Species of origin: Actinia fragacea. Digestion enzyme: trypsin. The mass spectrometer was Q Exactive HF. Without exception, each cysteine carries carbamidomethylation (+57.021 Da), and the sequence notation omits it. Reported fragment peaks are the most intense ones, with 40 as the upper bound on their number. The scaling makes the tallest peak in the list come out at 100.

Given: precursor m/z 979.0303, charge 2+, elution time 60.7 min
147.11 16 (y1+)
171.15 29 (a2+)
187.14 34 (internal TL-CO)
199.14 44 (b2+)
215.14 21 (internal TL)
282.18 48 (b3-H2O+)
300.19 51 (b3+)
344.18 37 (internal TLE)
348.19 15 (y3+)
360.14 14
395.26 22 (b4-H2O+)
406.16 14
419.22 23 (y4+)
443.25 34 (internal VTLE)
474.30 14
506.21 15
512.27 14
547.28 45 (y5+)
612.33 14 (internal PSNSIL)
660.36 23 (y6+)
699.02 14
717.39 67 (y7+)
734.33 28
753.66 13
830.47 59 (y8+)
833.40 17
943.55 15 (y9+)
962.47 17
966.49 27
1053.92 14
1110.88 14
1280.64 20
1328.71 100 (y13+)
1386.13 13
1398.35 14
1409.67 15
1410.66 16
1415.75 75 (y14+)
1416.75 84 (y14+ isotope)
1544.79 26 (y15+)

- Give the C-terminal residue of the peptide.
  Lysine, symbol K.

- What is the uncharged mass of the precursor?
  Computed: 1956.046 Da. Method: (m/z − 1.00728) × 2.

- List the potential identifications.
  VVTLESPSNSILGLQASNK 99%

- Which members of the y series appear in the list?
  y1, y3, y4, y5, y6, y7, y8, y9, y13, y14 and y15.

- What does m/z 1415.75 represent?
  m/z 1415.75 is due to y14+, that is, the last 14 residues (SPSNSILGLQASNK), charge 1+.